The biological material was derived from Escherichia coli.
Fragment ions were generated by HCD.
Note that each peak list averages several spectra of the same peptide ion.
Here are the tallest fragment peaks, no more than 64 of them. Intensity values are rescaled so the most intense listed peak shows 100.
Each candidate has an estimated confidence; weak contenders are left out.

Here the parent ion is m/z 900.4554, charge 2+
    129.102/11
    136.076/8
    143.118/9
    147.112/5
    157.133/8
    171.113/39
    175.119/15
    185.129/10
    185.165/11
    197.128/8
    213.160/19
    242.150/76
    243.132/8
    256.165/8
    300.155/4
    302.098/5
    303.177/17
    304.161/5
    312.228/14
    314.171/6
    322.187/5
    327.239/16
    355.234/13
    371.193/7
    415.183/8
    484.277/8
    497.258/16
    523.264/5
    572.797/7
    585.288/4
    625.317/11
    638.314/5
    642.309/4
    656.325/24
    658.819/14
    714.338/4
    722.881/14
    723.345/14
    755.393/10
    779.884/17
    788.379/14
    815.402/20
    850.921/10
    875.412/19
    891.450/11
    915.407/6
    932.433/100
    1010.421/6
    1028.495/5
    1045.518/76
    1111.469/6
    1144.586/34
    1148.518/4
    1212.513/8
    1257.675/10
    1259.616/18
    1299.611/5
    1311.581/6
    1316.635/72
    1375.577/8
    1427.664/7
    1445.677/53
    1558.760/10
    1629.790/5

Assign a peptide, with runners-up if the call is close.
* VAALEGDVLGSYQH(cam)GAR (confidence 0.99)

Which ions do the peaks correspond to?
y8 932.433, y9 1045.518, b3 242.150, y12 1316.635, y13 1445.677, b2 171.113, y10 1144.586, b7 656.325, y15^2+ 815.402, y7 875.412, internal-VL 213.160, y11 1259.616, y14^2+ 779.884, y3 303.177, a4 327.239, y4 497.258, y1 175.119, y12^2+ 658.819, y6 788.379, y13^2+ 723.345, b4 355.234, internal-VL-CO 185.165, y5 625.317, precursor-H2O^2+ 891.450, b8 755.393, y16^2+ 850.921, internal-AL 185.129, y14 1558.760, a2 143.118, b5 484.277, internal-LE 243.132, Y immonium 136.076, internal-AL-CO 157.133, internal-AAL 256.165, internal-LEGD 415.183, internal-ALEG 371.193, y10^2+ 572.797, y13-H2O 1427.664, internal-ALE 314.171, y8-NH3 915.407, y15 1629.790, y9^2+ 523.264, y12-NH3 1299.611, internal-EGD 302.098, b7-H2O 638.314, y9-NH3 1028.495, y13-H2O^2+ 714.338, internal-LEG 300.155

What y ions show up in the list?
y1, y3, y4, y5, y6, y7, y8, y9, y10, y11, y12, y13, y14, y15 and y16.

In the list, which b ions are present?
b2, b3, b4, b5, b7 and b8.

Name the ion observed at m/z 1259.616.
At m/z 1259.616: y11, corresponding to the last 11 residues (DVLGSYQHGAR), charge 1+.

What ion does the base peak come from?
The peak at m/z 932.433 comes from y8, that is, the last 8 residues (GSYQHGAR), charge 1+.